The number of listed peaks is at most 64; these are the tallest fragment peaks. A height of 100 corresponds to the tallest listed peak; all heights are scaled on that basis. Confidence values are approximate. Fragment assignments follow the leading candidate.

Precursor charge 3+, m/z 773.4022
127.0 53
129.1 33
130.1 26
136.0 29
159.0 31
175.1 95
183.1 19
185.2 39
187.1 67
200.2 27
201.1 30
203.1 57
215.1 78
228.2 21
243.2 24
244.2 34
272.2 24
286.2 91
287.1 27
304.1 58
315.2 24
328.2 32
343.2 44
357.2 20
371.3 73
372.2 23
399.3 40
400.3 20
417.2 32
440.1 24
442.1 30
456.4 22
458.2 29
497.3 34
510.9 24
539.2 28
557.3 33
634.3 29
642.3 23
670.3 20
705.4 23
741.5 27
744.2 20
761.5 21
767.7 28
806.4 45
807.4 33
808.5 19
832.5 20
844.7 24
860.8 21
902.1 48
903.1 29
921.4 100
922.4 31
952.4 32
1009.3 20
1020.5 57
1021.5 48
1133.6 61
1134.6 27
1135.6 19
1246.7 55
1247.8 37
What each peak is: 921.4 y8 | 175.1 y1 | 286.2 b3-18 | 1133.6 y10 | 304.1 b3 | 1020.5 y9 | 203.1 b2 | 1246.7 y11 | 902.1 y17^2 | 806.4 y7 | 1247.8 y11 13C | 497.3 y4 | 417.2 b4 | 922.4 y8 13C | 634.3 y5 | 767.7 parent-18^3 | 1134.6 y10 13C | 844.7 y16^2 | 510.9 y9^2 | 272.2 y2-17 | 705.4 y6
Peptide call: AMTLVDAGVDVLIVDTAHAHNR (prob. 0.99)
Formula: C99H164N30O32S
Calculated monoisotopic mass: 2317.1849 Da
Precursor mass error: -0.0 ppm
Taxon: Mycolicibacterium smegmatis
Neutral mass: 2317.185 Da
Residues whose order the peaks leave open: A1-M2, A7-V11, A19-N21

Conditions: The sample was obtained from Mycolicibacterium smegmatis. Sample details: material: whole cells; medium: Middlebrook 7H9; time: mid-exponential phase (OD600 0.8); genotype: nagA deletion mutant. Enzymatic digestion was performed using trypsin. Note that the instrument was Orbitrap Fusion. Fragment m/z values are accurate only to about 0.5.